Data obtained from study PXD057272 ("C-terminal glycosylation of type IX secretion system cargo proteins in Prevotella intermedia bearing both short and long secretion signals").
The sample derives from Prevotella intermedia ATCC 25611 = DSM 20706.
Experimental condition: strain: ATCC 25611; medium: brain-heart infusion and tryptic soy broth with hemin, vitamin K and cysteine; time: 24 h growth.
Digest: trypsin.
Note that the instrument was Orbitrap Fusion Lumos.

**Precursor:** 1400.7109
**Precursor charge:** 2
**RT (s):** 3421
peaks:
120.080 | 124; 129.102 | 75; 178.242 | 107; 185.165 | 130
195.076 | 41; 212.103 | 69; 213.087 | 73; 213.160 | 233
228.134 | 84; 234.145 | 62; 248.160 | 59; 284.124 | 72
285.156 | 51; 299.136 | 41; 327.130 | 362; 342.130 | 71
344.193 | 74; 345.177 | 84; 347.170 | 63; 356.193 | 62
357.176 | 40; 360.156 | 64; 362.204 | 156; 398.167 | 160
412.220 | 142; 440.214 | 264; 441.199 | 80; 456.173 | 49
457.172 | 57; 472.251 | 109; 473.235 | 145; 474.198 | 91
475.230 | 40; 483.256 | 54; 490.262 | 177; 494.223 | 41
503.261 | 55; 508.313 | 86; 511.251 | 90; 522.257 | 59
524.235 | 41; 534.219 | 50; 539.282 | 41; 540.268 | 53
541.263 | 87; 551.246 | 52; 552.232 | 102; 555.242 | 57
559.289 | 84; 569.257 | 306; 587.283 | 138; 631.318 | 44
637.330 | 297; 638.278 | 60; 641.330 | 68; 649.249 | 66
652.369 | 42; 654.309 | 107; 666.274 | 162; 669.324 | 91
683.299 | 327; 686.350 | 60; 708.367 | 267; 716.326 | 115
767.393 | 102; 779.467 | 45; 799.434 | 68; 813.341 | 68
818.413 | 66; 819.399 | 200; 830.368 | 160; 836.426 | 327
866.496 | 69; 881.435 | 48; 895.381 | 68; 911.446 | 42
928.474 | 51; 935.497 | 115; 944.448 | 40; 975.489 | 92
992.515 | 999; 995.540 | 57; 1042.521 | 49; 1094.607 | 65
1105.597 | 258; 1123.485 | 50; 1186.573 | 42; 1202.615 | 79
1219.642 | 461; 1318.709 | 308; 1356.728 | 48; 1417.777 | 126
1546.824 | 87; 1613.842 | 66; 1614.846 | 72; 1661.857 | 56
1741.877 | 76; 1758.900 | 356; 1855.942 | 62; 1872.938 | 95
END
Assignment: VIFPDNLENPDEVVNIGVQAFQQSK (secure, 99%)
Modified residues: none; Mass error: -0.2 ppm; Share of listed intensity explained: 71%; Bond coverage: 19 of 24; Protein match: Uncharacterized protein (CUB97_08005, A0A2D3M5J7); Protein positions: 142-166; Taxon: Prevotella intermedia; Measured neutral mass: 2799.407 Da; Stretches of unproven order: V1-I2, F3-N6, S24-K25
Matched peaks: 120.080 = immonium F; 129.102 = y1-H2O; 185.165 = a2; 212.103 = internal-NP; 213.087 = internal-PD; 213.160 = b2; 228.134 = internal-NL; 234.145 = y2; 285.156 = internal-NIG; 327.130 = internal-PDN; 342.130 = internal-PDE; 344.193 = y3-H2O; 345.177 = y3-NH3; 347.170 = internal-QAF; 356.193 = internal-GVQA; 357.176 = internal-NLE; 360.156 = internal-FPD; 362.204 = y3; 440.214 = internal-PDNL; 441.199 = internal-PDEV; 456.173 = internal-ENPD; 472.251 = y4-H2O; 473.235 = y4-NH3; 474.198 = internal-FPDN; 475.230 = internal-QAFQ; 490.262 = y4; 540.268 = internal-PDEVV; 569.257 = internal-PDNLE; 637.330 = y5; 654.309 = internal-PDEVVN; 669.324 = b6-NH3; 683.299 = internal-PDNLEN; 686.350 = b6; 708.367 = y6; 799.434 = b7; 818.413 = y7-H2O; 819.399 = y7-NH3; 836.426 = y7; 911.446 = b8-NH3; 928.474 = b8; 935.497 = y8; 975.489 = y9-NH3; 992.515 = y9; 1042.521 = b9; 1105.597 = y10; 1202.615 = y11-NH3; 1219.642 = y11; 1318.709 = y12; 1417.777 = y13; 1546.824 = y14; 1661.857 = y15; 1741.877 = y16-NH3; 1758.900 = y16; 1872.938 = y17